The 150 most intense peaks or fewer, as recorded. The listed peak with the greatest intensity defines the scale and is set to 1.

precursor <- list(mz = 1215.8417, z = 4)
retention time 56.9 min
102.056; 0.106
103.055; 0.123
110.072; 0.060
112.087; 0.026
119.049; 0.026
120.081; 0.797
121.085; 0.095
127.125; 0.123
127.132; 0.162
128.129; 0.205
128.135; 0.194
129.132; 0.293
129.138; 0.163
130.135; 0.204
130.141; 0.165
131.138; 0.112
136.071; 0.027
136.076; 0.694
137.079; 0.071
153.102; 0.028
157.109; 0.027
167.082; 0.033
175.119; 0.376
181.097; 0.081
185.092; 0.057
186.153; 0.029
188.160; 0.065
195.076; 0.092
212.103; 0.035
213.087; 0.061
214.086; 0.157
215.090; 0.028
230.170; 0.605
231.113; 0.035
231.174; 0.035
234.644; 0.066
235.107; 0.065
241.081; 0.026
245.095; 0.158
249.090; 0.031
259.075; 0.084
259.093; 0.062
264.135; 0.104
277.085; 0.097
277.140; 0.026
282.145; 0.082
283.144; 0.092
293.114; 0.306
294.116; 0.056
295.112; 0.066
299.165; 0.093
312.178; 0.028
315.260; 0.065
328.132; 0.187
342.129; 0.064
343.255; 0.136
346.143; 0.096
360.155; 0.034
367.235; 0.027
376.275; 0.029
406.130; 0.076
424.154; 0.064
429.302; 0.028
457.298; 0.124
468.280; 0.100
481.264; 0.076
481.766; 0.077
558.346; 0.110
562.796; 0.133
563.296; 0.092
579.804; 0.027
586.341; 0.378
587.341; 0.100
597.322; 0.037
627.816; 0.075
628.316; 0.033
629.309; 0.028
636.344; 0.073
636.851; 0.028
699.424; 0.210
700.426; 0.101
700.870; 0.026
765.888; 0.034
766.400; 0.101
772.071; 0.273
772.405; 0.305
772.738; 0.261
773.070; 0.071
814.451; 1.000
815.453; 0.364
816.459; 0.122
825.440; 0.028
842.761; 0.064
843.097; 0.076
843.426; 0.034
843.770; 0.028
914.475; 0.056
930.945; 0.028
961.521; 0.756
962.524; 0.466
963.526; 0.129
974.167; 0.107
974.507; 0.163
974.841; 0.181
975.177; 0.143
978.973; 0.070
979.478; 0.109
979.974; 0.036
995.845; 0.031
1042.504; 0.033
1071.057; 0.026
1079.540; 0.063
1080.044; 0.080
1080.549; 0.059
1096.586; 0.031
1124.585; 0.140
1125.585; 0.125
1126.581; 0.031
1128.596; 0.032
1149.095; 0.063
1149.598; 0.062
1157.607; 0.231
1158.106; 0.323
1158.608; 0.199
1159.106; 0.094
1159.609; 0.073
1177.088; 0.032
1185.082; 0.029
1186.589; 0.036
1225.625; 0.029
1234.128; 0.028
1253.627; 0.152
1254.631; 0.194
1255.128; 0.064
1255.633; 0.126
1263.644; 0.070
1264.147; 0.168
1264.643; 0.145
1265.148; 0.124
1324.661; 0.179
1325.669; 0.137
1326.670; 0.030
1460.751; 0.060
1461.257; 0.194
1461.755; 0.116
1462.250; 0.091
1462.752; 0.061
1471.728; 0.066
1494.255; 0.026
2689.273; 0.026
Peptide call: (tmt)-LNEIDFYEAFM(ox)EEPM(ox)TIPDK(tmt)PNSEEEIVSFVEEHRR (prob. 0.99)
Chemical formula: C209[13C]8H329N49[15N]2O71S2
Calculated monoisotopic mass: 4859.3352 Da
Precursor mass error: +0.5 ppm
Bond coverage: 20 of 35
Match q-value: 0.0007
From protein: Calsequestrin-1 (Casq1, O09165)
Position in protein: 226-261
Order not shown by the fragments: M11-I17, P18-D19, P21-E25, V28-F30, V31-E32, H34-R35
Matched peaks: 102.056 Imm-E, 110.072 Imm-H, 112.087 Imm-R-NH3, 120.081 Imm-F, 121.085 Imm-F iso1, 127.125 tag reporter, 127.132 tag reporter, 128.129 tag reporter, 128.135 tag reporter, 129.132 tag reporter, 129.138 tag reporter, 130.135 tag reporter, 130.141 tag reporter, 131.138 tag reporter, 136.076 Imm-Y, 137.079 Imm-Y iso1, 157.109 y1-H2O, 175.119 y1, 185.092 internal PD-CO, 212.103 internal PN, 213.087 internal PD, 230.170 tag ion, 231.174 tag ion iso1, 234.644 y3^2, 235.107 internal SF, 241.081 internal EE-H2O, 245.095 internal PM(ox), 249.090 internal M(ox)T, 259.075 internal M(ox)E-H2O, 259.093 internal EE, 277.085 internal M(ox)E, 293.114 internal YE, 294.116 internal YE iso1, 295.112 internal FM(ox), 299.165 y4^2, 315.260 a1, 328.132 internal PM(ox)T-H2O, 343.255 b1, 346.143 internal PM(ox)T, 406.130 internal M(ox)EE, 424.154 internal FM(ox)E, 429.302 a2, 457.298 b2, 468.280 y3, 558.346 a3, 579.804 y9^2, 586.341 b3, 587.341 b3 iso1, 597.322 y4, 636.344 y10^2, 636.851 y10^2 iso1, 699.424 b4, 700.426 b4 iso1, 700.870 y11^2, 772.071 y17^3, 772.405 y17^3 iso1, 772.738 y17^3 iso2, 773.070 y17^3 iso3, 814.451 b5, 815.453 b5 iso1, 816.459 b5 iso2, 825.440 y6, 842.761 y19^3, 843.097 y19^3 iso1, 843.426 y19^3 iso2, 961.521 b6, 962.524 b6 iso1, 963.526 b6 iso2, 978.973 y16^2, 979.478 y16^2 iso1, 979.974 y16^2 iso2, 1042.504 y8-NH3, 1096.586 a7, 1124.585 b7, 1125.585 b7 iso1, 1126.581 b7 iso2, 1149.095 y17-NH3^2, 1149.598 y17-NH3^2 iso1, 1157.607 y17^2, 1158.106 y17^2 iso1, 1158.608 y17^2 iso2, 1159.106 y17^2 iso3, 1225.625 a8, 1253.627 b8, 1254.631 y19-H2O^2, 1255.128 y19-H2O^2 iso1, 1255.633 y19-H2O^2 iso2, 1263.644 y19^2, 1264.147 y19^2 iso1, 1264.643 y19^2 iso2, 1265.148 y19^2 iso3, 1324.661 b9, 1325.669 b9 iso1, 1326.670 b9 iso2, 1471.728 b10

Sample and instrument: The sample was prepared from Mus musculus. Sample details: strain: C57BL/6 background; material: tibialis anterior muscle; health: mixed: healthy and Duchenne muscular dystrophy models; time: 16 weeks of age; multiplexed genotypes: wild type, mdx, mdx52 (3 mice each); fraction: IEF fraction 28. Proteins were cut into peptides with trypsin. Instrument: Q Exactive; fragmentation: HCD.